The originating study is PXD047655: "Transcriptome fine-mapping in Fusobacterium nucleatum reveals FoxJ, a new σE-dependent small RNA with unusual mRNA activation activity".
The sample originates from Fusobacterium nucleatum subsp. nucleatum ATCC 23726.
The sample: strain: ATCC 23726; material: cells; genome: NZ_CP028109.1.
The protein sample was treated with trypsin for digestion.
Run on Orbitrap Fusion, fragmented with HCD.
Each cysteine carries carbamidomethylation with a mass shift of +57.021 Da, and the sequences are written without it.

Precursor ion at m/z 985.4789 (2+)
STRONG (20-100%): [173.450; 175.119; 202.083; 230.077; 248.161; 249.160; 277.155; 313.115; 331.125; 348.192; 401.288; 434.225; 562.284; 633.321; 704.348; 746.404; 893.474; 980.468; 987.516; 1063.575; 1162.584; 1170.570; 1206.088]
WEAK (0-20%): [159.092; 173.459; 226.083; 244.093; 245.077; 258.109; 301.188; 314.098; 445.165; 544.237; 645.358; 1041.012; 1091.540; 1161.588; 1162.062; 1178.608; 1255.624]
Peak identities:
m/z 248.161: y2
m/z 249.160: a2
m/z 258.109: internal-AAD
m/z 277.155: b2
m/z 348.192: b3
m/z 434.225: y4
m/z 562.284: y5
m/z 633.321: y6
m/z 746.404: y7
m/z 893.474: y8
m/z 1063.575: y10
m/z 1161.588: y11-NH3
m/z 1162.584: y11-NH3 isotope
m/z 1178.608: y11
Possible peptides:
1. YLAADEEDGLFIAQADTK (confidence 0.99)
Modifications: none
Formula: C87H132N20O32
Precursor error: +5.9 ppm
Explained intensity: 42%
Bond coverage: 10 of 17
From protein: DNA-directed RNA polymerase subunit beta (rpoB, Q8RHI6)
Position in protein: 564-581
Organism: Fusobacterium nucleatum